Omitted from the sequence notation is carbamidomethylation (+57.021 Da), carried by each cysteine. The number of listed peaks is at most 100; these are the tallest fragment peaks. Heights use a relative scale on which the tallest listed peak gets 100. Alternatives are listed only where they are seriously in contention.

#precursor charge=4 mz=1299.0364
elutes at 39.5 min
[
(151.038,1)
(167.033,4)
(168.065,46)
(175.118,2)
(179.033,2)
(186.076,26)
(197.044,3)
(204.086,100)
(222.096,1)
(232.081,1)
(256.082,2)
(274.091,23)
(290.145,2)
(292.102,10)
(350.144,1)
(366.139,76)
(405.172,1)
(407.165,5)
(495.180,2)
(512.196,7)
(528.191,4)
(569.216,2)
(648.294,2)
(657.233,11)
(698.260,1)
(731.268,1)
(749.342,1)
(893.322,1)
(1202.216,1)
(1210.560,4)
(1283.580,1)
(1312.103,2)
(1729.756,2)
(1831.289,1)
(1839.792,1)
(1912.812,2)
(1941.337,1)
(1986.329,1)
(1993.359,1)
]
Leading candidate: SLGSGGSVSQLFSNFTGSVDDR carrying about 2976 Da of N-glycan of unsettled composition, 0.90
Precursor neutral mass: 5192.116 Da
Marked peaks: y1 (175.118), y2 (290.145), y3 (405.172), y6 (648.294), y7 (749.342), oxonium HexNAc-2H2O (168.065), oxonium HexNAc-H2O (186.076), oxonium HexNAc (204.086), oxonium NeuAc-H2O (274.091), oxonium NeuAc (292.102), oxonium HexHexNAc (366.139), oxonium Hex2HexNAc (528.191), oxonium HexHexNAcNeuAc (657.233), Y1²⁺ (1210.560), Y2²⁺ (1312.103)

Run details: Cleaved with trypsin. The technique used to fragment the peptides was HCD.